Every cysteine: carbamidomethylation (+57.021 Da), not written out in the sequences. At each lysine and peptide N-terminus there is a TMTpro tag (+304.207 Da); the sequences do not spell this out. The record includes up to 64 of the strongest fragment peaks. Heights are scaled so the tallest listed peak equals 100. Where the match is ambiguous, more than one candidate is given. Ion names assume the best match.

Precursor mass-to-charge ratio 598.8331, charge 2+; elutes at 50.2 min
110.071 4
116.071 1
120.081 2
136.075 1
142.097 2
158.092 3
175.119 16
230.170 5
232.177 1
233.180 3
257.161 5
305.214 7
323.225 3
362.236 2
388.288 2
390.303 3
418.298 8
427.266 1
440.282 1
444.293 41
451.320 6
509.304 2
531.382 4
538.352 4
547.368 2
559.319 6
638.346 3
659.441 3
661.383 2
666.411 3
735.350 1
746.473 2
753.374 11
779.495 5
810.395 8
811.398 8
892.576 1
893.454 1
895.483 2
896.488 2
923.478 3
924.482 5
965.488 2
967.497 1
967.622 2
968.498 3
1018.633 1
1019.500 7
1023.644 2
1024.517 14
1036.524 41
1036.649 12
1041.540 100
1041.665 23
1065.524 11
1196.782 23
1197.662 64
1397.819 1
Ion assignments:
| m/z | ion |
|---|---|
| 175.119 | y1 +R |
| 444.293 | y4 +GIV |
| 559.319 | y5 +D |
| 362.236 | b1 +G |
| 509.304 | b2 +F |
| 638.346 | b3 +E |
| 753.374 | b4 +D |
| 810.395 | b5 +G |
| 923.478 | b6 +I |
| 158.092 | y1-NH3 |
| 257.161 | y2-NH3 |
| 427.266 | y4-NH3 |
| 895.483 | a6 |
| 120.081 | F immonium |
| 305.214 | whole tag |
Proposed peptides: {"GFEDGIVR": "confident"}
Precursor error: -0.4 ppm
Intensity explained: 22%
Cleavages seen: 7 of 7
Precursor neutral mass: 1195.652 Da
Order not shown by the fragments: none

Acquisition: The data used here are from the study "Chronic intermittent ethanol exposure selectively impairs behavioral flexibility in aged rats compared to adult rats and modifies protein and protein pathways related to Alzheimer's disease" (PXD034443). Sample: Rattus norvegicus. Recorded for this sample: material: hippocampus; time: young adult (8 weeks old at start); tmt mix: ethanol gavage and water gavage rats; fraction: 18. Cleaved with trypsin. For these measurements the instrument was Q Exactive HF.